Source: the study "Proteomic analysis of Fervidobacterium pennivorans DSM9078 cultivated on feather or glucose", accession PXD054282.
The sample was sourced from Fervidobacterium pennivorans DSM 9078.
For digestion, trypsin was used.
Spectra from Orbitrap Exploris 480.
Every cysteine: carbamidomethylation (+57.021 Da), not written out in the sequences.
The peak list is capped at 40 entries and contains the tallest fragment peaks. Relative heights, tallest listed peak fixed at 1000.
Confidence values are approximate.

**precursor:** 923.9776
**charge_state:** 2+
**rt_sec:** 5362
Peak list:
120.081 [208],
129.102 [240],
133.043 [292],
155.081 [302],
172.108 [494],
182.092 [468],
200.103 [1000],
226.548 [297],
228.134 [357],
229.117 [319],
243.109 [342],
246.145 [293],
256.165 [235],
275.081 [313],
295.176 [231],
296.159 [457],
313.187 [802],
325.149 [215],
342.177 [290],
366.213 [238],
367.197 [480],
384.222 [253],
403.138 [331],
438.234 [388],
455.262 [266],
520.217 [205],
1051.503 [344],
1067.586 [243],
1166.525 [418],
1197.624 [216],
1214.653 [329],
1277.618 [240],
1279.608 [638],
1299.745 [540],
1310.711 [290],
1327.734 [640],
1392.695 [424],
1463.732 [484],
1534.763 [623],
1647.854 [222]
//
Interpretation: QAIAALIDRDFICNQV (50%); or QALAALIDRDFICNQV (50%)
I/L variants: identical fragment masses.
Precursor neutral mass: 1845.941 Da
Fragment annotation (top candidate): 246.145 [y2], 520.217 [y4], 1051.503 [y8], 1166.525 [y9], 1279.608 [y10], 1392.695 [y11], 1463.732 [y12], 1534.763 [y13], 1647.854 [y14], 200.103 [b2], 313.187 [b3], 384.222 [b4], 455.262 [b5], 1067.586 [b10], 1214.653 [b11], 1327.734 [b12], 228.134 [y2-H2O], 229.117 [y2-NH3], 342.177 [y3-H2O], 182.092 [b2-H2O], 295.176 [b3-H2O], 296.159 [b3-NH3], 366.213 [b4-H2O], 367.197 [b4-NH3], 438.234 [b5-NH3], 1197.624 [b11-NH3], 1310.711 [b12-NH3], 172.108 [a2], 1299.745 [a12], 243.109 [internal NQ], 256.165 [internal AIA], 275.081 [internal CN], 403.138 [internal CNQ], 120.081 [imm(F)], 133.043 [imm(C(cam))]